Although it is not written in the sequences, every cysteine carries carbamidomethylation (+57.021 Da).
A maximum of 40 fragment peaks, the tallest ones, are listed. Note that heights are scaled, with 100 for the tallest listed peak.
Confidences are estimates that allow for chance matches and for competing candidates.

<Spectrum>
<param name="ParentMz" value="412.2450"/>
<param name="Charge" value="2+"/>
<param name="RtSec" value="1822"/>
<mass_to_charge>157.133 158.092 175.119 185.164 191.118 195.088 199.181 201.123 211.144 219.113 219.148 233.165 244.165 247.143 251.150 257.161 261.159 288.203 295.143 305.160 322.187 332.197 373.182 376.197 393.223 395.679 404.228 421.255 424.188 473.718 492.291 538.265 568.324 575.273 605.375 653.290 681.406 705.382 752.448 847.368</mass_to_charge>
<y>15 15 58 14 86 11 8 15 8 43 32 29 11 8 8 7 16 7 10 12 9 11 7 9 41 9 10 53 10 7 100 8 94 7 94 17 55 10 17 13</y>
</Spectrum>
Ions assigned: 175.119 (y1 +R) | 322.187 (y2 +F) | 393.223 (y3 +A) | 492.291 (y4 +V) | 605.375 (y5 +I) | 752.448 (y6 +F) | 219.113 (b2 +AF) | 332.197 (b3 +I) | 158.092 (y1-NH3) | 305.160 (y2-NH3) | 376.197 (y3-NH3) | 191.118 (a2) | 233.165 (int FI-CO) | 261.159 (int FI)
Proposed peptides:
  AFIVAFR, near certain, 99%
Formula: C41H62N10O8; Calculated mass: 822.4752 Da; Mass error: +0.3 ppm; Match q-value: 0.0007; Precursor neutral mass: 822.475 Da; Order not fixed by the main ion series: none

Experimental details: Species: Nicotiana benthamiana. Proteins were digested with trypsin. Instrument: Q Exactive; fragmentation: HCD.